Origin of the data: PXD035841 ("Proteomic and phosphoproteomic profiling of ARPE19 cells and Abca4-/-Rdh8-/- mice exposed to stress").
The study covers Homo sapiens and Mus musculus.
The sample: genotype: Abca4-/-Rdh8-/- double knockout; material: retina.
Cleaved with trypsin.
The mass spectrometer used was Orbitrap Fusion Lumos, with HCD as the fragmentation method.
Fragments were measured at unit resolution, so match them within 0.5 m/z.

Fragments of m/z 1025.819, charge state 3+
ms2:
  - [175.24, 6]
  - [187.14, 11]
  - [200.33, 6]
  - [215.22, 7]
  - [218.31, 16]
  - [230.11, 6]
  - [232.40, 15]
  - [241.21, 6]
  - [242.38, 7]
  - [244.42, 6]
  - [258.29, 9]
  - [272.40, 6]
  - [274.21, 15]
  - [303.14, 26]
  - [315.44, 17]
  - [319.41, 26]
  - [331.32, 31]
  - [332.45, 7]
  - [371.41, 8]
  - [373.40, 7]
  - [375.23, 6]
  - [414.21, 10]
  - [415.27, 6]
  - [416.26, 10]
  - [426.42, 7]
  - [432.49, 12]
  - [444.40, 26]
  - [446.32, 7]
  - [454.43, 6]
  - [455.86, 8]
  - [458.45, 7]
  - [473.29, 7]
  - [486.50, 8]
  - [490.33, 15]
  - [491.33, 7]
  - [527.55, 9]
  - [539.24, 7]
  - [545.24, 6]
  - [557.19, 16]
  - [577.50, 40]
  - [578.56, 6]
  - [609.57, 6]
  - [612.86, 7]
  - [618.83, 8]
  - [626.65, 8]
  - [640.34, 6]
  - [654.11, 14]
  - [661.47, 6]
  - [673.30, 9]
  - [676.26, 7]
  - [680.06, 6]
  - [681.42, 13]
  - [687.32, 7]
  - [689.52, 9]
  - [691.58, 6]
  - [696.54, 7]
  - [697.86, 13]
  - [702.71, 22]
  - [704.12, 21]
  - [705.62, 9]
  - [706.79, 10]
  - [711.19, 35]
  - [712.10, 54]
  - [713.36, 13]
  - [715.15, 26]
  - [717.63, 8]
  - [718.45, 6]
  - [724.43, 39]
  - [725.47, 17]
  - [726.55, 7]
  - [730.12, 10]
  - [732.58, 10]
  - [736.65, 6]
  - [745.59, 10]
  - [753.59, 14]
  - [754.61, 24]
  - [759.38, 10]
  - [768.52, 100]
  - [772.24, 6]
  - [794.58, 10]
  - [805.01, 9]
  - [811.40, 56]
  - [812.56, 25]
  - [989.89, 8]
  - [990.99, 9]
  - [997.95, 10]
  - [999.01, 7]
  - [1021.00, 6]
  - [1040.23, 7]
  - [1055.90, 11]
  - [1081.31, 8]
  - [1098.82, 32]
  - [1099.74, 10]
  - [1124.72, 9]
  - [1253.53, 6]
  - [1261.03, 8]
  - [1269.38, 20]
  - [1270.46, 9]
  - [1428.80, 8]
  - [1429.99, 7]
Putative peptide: ADQELM[+15.9949]TYSHDNIIC[+57.0215]GITSVSFSK[+43.0058]SGR
Confidence: 90%
Formula: C128H203N37O47S2; Calculated mass: 3074.4073 Da; Observed mass: 3074.435 Da; Residues the ladder does not order: A1-D2, L5-N12, C15-I17
Explained peaks: y1+ (175.24), y2+ (232.40), y3+ (319.41), y4+ (490.33), y5+ (577.50), y6+ (724.43), y7+ (811.40), y8++ (455.86), y10+ (1098.82), y13+ (1428.80), y13++ (715.15), b2+ (187.14), b3+ (315.44), b4+ (444.40), b12++ (711.19), b17++ (989.89), b18++ (1040.23), y7-NH3+ (794.58), b4-H2O+ (426.42), a4+ (416.26), y4+ iso1 (491.33), y5+ iso1 (578.56), y6+ iso1 (725.47), y7+ iso1 (812.56), y10+ iso1 (1099.74), y13+ iso1 (1429.99)